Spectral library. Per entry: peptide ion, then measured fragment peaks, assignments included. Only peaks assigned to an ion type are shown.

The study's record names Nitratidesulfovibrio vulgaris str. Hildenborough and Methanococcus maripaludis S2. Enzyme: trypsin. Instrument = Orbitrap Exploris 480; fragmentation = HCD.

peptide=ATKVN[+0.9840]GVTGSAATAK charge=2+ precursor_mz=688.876
129.10 | 91.37 y1-H2O
130.09 | 2.96 y1-NH3
145.10 | 4.04 a2
147.11 | 7.52 y1
173.09 | 4.17 b2
218.15 | 6.01 y2
230.15 | 9.19 int. TK
283.18 | 8.25 b3-H2O
301.19 | 15.81 b3
319.20 | 9.85 y3
343.20 | 3.82 int. KVN[+0.9840]
372.26 | 5.98 a4
382.25 | 16.70 b4-H2O
390.23 | 6.59 y4
400.26 | 37.82 b4
461.28 | 3.63 y5
485.26 | 3.15 b11-H2O²⁺
497.27 | 2.90 b5-H2O
515.28 | 19.39 b5
548.31 | 4.06 y6
571.30 | 2.55 b13-H2O²⁺
572.31 | 4.76 b6
580.31 | 1.98 b13²⁺
593.84 | 4.61 y13-H2O²⁺
594.33 | 3.26 y13-NH3²⁺
602.83 | 50.84 y13²⁺
605.33 | 14.60 y7
653.36 | 18.36 y14²⁺
671.37 | 15.54 b7
679.87 | 17.24 p-H2O²⁺
706.38 | 42.57 y8
772.43 | 3.23 b8
805.45 | 8.94 y9
862.47 | 43.33 y10
916.49 | 2.43 b10
959.48 | 7.42 y11-H2O
977.49 | 100.00 y11
987.52 | 3.65 b11
1040.55 | 2.26 b12-H2O
1058.55 | 7.56 b12
1076.56 | 61.14 y12
1141.59 | 2.20 b13-H2O
1159.61 | 2.44 b13
1204.66 | 6.10 y13
How sure: confident

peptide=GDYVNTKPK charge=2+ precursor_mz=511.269
129.10 | 66.85 y1-H2O
130.09 | 6.29 y1-NH3
136.08 | 100.00 Imm-Y
145.06 | 6.37 a2
147.11 | 12.89 y1
173.06 | 8.51 b2
216.10 | 5.45 int. NT
226.16 | 5.48 y2-H2O
230.15 | 7.40 int. TK
235.14 | 18.15 int. YV-CO
244.17 | 30.64 y2
263.14 | 7.01 int. YV
315.17 | 5.58 int. VNT
326.18 | 5.80 int. NTK-H2O
336.12 | 34.03 b3
344.19 | 6.14 int. NTK
372.26 | 7.81 y3
425.25 | 21.19 y7²⁺
443.26 | 5.43 int. VNTK
473.31 | 12.87 y4
482.76 | 5.60 y8²⁺
502.26 | 4.12 p-H2O²⁺
502.76 | 6.55 p-NH3²⁺
569.34 | 4.23 y5-H2O
570.32 | 11.63 y5-NH3
587.35 | 78.61 y5
669.39 | 6.68 y6-NH3
686.42 | 47.92 y6
849.49 | 14.42 y7
How sure: confident

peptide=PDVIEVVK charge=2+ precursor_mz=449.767
129.10 | 14.79 y1-H2O
130.09 | 16.46 y1-NH3
147.11 | 33.06 y1
185.09 | 27.42 a2
185.16 | 1.84 int. VI-CO
187.11 | 1.45 int. DV-CO
213.09 | 59.28 b2
213.16 | 3.01 int. VI
215.10 | 3.06 int. DV
228.17 | 2.38 y2-H2O
229.12 | 2.43 int. EV
243.13 | 7.70 int. IE
246.18 | 20.25 y2
284.16 | 3.34 a3
312.16 | 28.76 b3
328.19 | 8.81 int. DVI
342.20 | 19.48 int. VIE
345.25 | 14.03 y3
397.25 | 4.58 a4
425.24 | 9.48 b4
440.76 | 2.90 p-H2O²⁺
441.27 | 12.25 int. VIEV
456.28 | 3.34 y4-H2O
457.23 | 24.68 int. DVIE
474.29 | 19.47 y4
526.29 | 3.30 a5
536.27 | 3.31 b5-H2O
554.28 | 30.52 b5
587.38 | 34.67 y5
625.36 | 4.32 a6
635.34 | 1.37 b6-H2O
653.35 | 18.27 b6
686.45 | 51.32 y6
752.42 | 1.23 b7
783.46 | 1.81 y7-H2O
784.45 | 1.43 y7-NH3
801.47 | 100.00 y7
How sure: confident

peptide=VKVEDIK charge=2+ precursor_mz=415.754
102.06 | 1.28 Imm-E
129.10 | 100.00 y1-H2O
130.09 | 9.64 y1-NH3
147.11 | 24.94 y1
201.12 | 1.38 int. VE-CO
211.14 | 4.01 b2-NH3
228.17 | 11.45 b2
229.12 | 1.48 int. VE
242.19 | 3.87 y2-H2O
245.08 | 1.28 int. ED
260.20 | 48.24 y2
309.23 | 1.29 b3-H2O
327.24 | 3.47 b3
344.14 | 15.77 int. VED
357.71 | 6.52 y6-NH3²⁺
366.22 | 18.14 y6²⁺
375.22 | 6.49 y3
407.24 | 1.22 p-NH3²⁺
457.23 | 2.19 int. VEDI
472.24 | 11.97 int. KVED
486.26 | 2.09 y4-H2O
504.27 | 9.58 y4
553.30 | 1.26 b5-H2O
571.31 | 15.38 b5
585.33 | 4.67 y5-H2O
603.34 | 70.65 y5
731.43 | 22.83 y6
How sure: confident

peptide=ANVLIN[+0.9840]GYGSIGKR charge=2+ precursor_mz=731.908
169.06 | 5.53 b2-NH3
173.13 | 12.27 int. SI-CO
175.12 | 8.59 y1
185.16 | 3.30 int. VL-CO
186.09 | 53.17 b2
201.12 | 7.22 int. SI
213.16 | 4.58 int. VL
257.16 | 6.28 a3
285.16 | 72.71 b3
327.20 | 2.86 int. NVL
360.24 | 4.94 y3
370.25 | 6.75 a4
381.22 | 4.23 b4-NH3
398.24 | 32.15 b4
511.33 | 5.07 b5
533.29 | 7.23 y10²⁺
560.36 | 3.07 y5
589.83 | 13.82 y11²⁺
617.38 | 16.64 y6
639.37 | 7.55 y12²⁺
696.38 | 3.35 y13²⁺
722.90 | 2.74 p-H2O²⁺
723.40 | 3.65 p-NH3²⁺
780.44 | 9.02 y7
837.46 | 49.46 y8
934.48 | 3.82 y9-H2O
935.47 | 3.57 y9-NH3
952.49 | 100.00 y9
1047.57 | 3.18 y10-H2O
1065.57 | 78.81 y10
1178.66 | 38.87 y11
1277.72 | 4.88 y12
How sure: confident